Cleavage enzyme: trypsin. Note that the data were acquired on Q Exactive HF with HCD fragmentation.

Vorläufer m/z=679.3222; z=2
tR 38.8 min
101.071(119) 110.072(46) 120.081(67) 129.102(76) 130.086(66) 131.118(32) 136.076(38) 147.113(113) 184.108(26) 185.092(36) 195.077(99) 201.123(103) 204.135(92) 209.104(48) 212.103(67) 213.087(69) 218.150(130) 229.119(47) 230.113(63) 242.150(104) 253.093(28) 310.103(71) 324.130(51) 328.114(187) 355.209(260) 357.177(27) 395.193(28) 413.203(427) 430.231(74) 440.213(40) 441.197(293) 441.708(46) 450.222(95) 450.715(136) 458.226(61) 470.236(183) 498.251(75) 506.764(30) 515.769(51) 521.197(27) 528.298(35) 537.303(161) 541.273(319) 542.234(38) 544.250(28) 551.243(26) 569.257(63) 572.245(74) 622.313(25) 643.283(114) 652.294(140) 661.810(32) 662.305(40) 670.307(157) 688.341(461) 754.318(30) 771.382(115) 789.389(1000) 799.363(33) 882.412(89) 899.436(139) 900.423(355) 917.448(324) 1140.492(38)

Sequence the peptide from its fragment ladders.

The precursor at m/z 679.3222 with charge 2+ has a neutral mass of 1356.630 Da.

Starting from water plus a proton (19.018), the y series reads from the C-terminus:
y1 147.113: +128.095 = K
y2 218.150: +71.037 = A
y3 355.209: +137.059 = H
y4 470.236: +115.027 = D
y5 541.273: +71.037 = A
y6 688.341: +147.068 = F
y7 789.389: +101.048 = T
y8 917.448: +128.059 = Q
Gap from the last y ion to MH+: 440.19 = a stretch that the mass alone does not identify

b ions in order from the N-terminus, measured from a proton (1.007):
b2 213.087: +212.080 = a gap that may be D + P (this step gives no order)
b3 328.114: +115.027 = D
b4 441.197: +113.083 = L/I
b5 569.257: +128.060 = Q
b6 670.307: +101.050 = T
b ion 1140.492: +470.185 = a stretch that the mass alone does not identify
Whole peptide (MH+, less water) minus the last b ion: 199.13 = a gap that may be A + K (this step gives no order)

Partial sequence: <212.080>DLQTFADHAK. Any L could be I.

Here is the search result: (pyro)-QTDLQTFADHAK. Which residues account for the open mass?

- (pyro)-QT: calculated 212.080, observed 212.080
The peptide's calculated mass is 1356.631 Da.

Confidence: 0.99
Labelled peaks: y1 = 147.113, y2 = 218.150, y3 = 355.209, y4 = 470.236, y5 = 541.273, y6 = 688.341, y7 = 789.389, y8 = 917.448, y9^2 = 515.769, b2 = 213.087, b3 = 328.114, b4 = 441.197, b5 = 569.257, b6 = 670.307, b10 = 1140.492, y1-H2O = 129.102, y1-NH3 = 130.086, y2-NH3 = 201.123, y7-H2O = 771.382, y8-H2O = 899.436, y8-NH3 = 900.423, y8-H2O^2 = 450.222, y8-NH3^2 = 450.715, y9-H2O^2 = 506.764, b2-H2O = 195.077, b3-H2O = 310.103, b5-H2O = 551.243, b6-H2O = 652.294, b7-H2O = 799.363, a2 = 185.092, a4 = 413.203, internal HA = 209.104, internal QT-H2O = 212.103, internal DL = 229.119, internal QT = 230.113, internal LQ = 242.150, internal DH = 253.093, internal ADH = 324.130, internal DLQ = 357.177, internal TDLQ = 458.226, imm Q = 101.071, imm H = 110.072, imm F = 120.081